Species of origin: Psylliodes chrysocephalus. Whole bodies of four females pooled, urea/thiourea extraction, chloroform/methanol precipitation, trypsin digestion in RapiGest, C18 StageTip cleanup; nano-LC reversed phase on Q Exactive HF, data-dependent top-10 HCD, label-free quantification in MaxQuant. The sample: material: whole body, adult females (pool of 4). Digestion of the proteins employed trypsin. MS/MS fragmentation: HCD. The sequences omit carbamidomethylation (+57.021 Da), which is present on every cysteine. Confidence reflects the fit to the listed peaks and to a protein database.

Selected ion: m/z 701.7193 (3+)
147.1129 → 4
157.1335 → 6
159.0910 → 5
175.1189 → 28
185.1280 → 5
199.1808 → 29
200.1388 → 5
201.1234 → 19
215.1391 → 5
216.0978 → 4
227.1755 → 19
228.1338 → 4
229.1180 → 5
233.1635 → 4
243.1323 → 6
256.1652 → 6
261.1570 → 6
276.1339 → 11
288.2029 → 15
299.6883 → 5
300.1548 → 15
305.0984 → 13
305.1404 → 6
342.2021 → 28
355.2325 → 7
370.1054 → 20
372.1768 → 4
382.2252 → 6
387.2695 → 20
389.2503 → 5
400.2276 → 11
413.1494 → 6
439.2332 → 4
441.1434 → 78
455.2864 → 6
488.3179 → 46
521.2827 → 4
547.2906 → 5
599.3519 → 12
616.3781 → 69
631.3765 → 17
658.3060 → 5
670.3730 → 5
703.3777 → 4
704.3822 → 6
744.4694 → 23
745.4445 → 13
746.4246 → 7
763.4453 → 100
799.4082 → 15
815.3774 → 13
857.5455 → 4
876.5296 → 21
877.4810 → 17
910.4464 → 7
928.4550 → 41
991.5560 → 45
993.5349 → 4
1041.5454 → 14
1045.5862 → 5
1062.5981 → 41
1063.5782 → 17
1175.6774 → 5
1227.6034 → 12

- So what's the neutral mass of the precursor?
  Mass (neutral) 2102.136 Da, computed as (m/z − 1.00728) × 3.

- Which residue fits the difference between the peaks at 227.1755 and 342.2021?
  Delta = 115.0266; match: aspartate (D) (residue mass 115.0269).

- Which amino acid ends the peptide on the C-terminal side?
  Arginine, i.e. R.

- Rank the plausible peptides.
  LLDLSQEEIADLFQTVIR (confident)

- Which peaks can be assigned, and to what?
  157.1335 → IA-CO internal
175.1189 → y1
185.1280 → IA internal
199.1808 → a2
201.1234 → LS internal
215.1391 → EI-CO internal
216.0978 → SQ internal
227.1755 → b2
229.1180 → LD internal
233.1635 → LF-CO internal
243.1323 → EI internal
261.1570 → LF internal
276.1339 → FQ internal
288.2029 → y2
299.6883 → y5-H2O++
300.1548 → IAD internal
342.2021 → b3
372.1768 → EEI internal
382.2252 → y6++
387.2695 → y3
455.2864 → b4
488.3179 → y4
599.3519 → y5-NH3
616.3781 → y5
670.3730 → b6
746.4246 → y6-NH3
763.4453 → y6
876.5296 → y7
910.4464 → b8-H2O
928.4550 → b8
991.5560 → y8
1041.5454 → b9
1062.5981 → y9
1175.6774 → y10
1227.6034 → b11